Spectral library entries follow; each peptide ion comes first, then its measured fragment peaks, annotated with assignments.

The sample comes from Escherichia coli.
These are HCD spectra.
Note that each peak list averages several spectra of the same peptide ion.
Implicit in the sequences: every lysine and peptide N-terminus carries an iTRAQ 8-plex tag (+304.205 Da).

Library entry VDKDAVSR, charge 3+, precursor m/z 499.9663
1. 201.185 | 1000
2. 432.259 | 719 [y4]
3. 597.346 | 629
4. 175.120 | 570 [y1]
5. 219.195 | 553
6. 533.822 | 403 [b4²⁺]
7. 205.192 | 396
8. 203.185 | 360
9. 519.307 | 279 [b2]
10. 693.446 | 259
11. 145.101 | 247
12. 490.297 | 241 [y6²⁺]
13. 404.281 | 240 [b1]
14. 143.101 | 238
15. 305.212 | 230 [intact tag]
16. 147.109 | 223
17. 223.202 | 214
18. 153.109 | 206
19. 669.392 | 199
20. 640.357 | 193
21. 245.126 | 192 [y2-NH3]
22. 163.112 | 189
23. 569.342 | 186 [b5²⁺]
24. 139.087 | 177
25. 157.098 | 170
26. 158.093 | 165 [y1-NH3]
27. 547.811 | 165 [y7²⁺]
28. 149.118 | 156
29. 678.400 | 155
30. 675.389 | 155
31. 161.112 | 155
32. 451.317 | 153
33. 221.195 | 149
34. 145.111 | 139
35. 668.392 | 139
36. 262.153 | 135 [y2]
37. 1193.678 | 131
38. 165.119 | 128
39. 889.478 | 125
40. 141.094 | 125
41. 159.105 | 119
42. 547.284 | 101 [y5]
43. 762.429 | 97
44. 141.103 | 91
45. 130.062 | 87
46. 667.891 | 83
47. 361.223 | 83 [y3]
48. 376.286 | 80 [a1]
49. 667.385 | 80
50. 166.103 | 79
51. 110.072 | 73
52. 666.384 | 73
53. 638.349 | 73
54. 975.489 | 71
55. 493.965 | 70 [p-H2O³⁺]
56. 143.110 | 61
57. 1051.584 | 61
58. 790.405 | 58
59. 163.099 | 58
60. 105.096 | 57
61. 101.089 | 56
62. 103.089 | 55
63. 446.259 | 54
64. 833.480 | 54
Confidence: 99%

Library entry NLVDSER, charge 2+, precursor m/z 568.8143
1. 175.120 | 1000 [y1]
2. 391.196 | 987 [y3]
3. 201.184 | 865
4. 252.078 | 725
5. 832.417 | 707
6. 214.098 | 674
7. 166.103 | 532
8. 419.255 | 503 [b1]
9. 219.195 | 488
10. 163.099 | 338
11. 205.191 | 306
12. 145.101 | 268
13. 532.339 | 259 [b2]
14. 147.109 | 259
15. 165.119 | 223
16. 203.185 | 215
17. 746.439 | 213 [b4]
18. 158.093 | 211 [y1-NH3]
19. 163.112 | 208
20. 139.087 | 201
21. 323.223 | 200
22. 143.101 | 193
23. 451.319 | 189
24. 157.098 | 189
25. 994.523 | 187
26. 159.105 | 171
27. 305.211 | 169 [intact tag]
28. 223.202 | 167
29. 605.292 | 156 [y5]
30. 161.111 | 155
31. 149.118 | 149
32. 506.224 | 147 [y4]
33. 629.358 | 146
34. 141.103 | 142
35. 992.530 | 139
36. 162.096 | 127
37. 815.397 | 126
38. 160.089 | 123
39. 221.196 | 120
40. 504.345 | 119 [a2]
41. 718.375 | 119 [y6]
42. 990.518 | 118
43. 145.111 | 117
44. 362.234 | 105
45. 631.407 | 105 [b3]
46. 217.083 | 104
47. 141.094 | 102
48. 988.520 | 102
49. 189.089 | 85
50. 110.072 | 74
51. 228.135 | 74
52. 158.082 | 71
53. 374.169 | 71 [y3-NH3]
54. 200.141 | 69
55. 489.197 | 65 [y4-NH3]
56. 101.089 | 63
57. 287.137 | 62 [y2-NH3]
58. 976.526 | 61
59. 105.096 | 57
60. 126.056 | 56
61. 102.056 | 56 [imm. E]
62. 391.253 | 55
63. 244.130 | 52
64. 304.163 | 52 [y2]
Confidence: 99%

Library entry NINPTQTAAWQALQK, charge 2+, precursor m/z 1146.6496
1. 419.256 | 1000 [b1]
2. 646.386 | 763 [b3]
3. 451.319 | 420 [y1]
4. 532.342 | 379 [b2]
5. 201.185 | 355
6. 219.195 | 244
7. 504.347 | 222 [a2]
8. 1215.671 | 192 [b9]
9. 159.093 | 179 [imm. W]
10. 305.211 | 174 [intact tag]
11. 579.379 | 170 [y2]
12. 145.101 | 166
13. 143.101 | 164
14. 147.110 | 162
15. 763.500 | 161 [y4]
16. 692.465 | 141 [y3]
17. 205.192 | 133
18. 149.118 | 132
19. 145.111 | 127
20. 139.088 | 126
21. 1646.937 | 123 [y12]
22. 203.186 | 116
23. 1988.120 | 112
24. 1144.632 | 104 [b8]
25. 223.203 | 103
26. 562.352 | 101 [y2-NH3]
27. 972.546 | 100 [b6]
28. 141.094 | 99
29. 891.563 | 96 [y5]
30. 618.392 | 94 [a3]
31. 1077.641 | 91 [y6]
32. 221.196 | 81
33. 844.488 | 74 [b5]
34. 1073.598 | 71 [b7]
35. 391.261 | 70 [a1]
36. 629.366 | 70 [b3-NH3]
37. 1401.757 | 67 [b10]
38. 563.813 | 67
39. 141.104 | 66
40. 163.112 | 66
41. 1761.963 | 62 [y13 isotope]
42. 1529.793 | 60 [b11]
43. 101.072 | 59 [imm. Q]
44. 1219.711 | 58 [y8]
45. 1138.147 | 57 [p-NH3²⁺]
46. 1320.754 | 54 [y9]
47. 386.186 | 53 [internal-AWQ]
48. 344.166 | 52
49. 570.294 | 52 [internal-PTQTAA]
50. 161.112 | 51
51. 315.147 | 50 [internal-WQ]
52. 743.436 | 48 [b4]
53. 800.932 | 45
54. 561.368 | 45 [y2-H2O]
55. 1149.677 | 45
56. 1600.836 | 44 [b12]
57. 327.169 | 44 [internal-PTQ]
58. 157.098 | 41
59. 143.110 | 40
60. 1055.580 | 37 [b7-H2O]
61. 1760.962 | 37 [y13]
62. 1343.712 | 35
63. 1126.616 | 34 [b8-H2O]
64. 1971.068 | 33
Confidence: 99%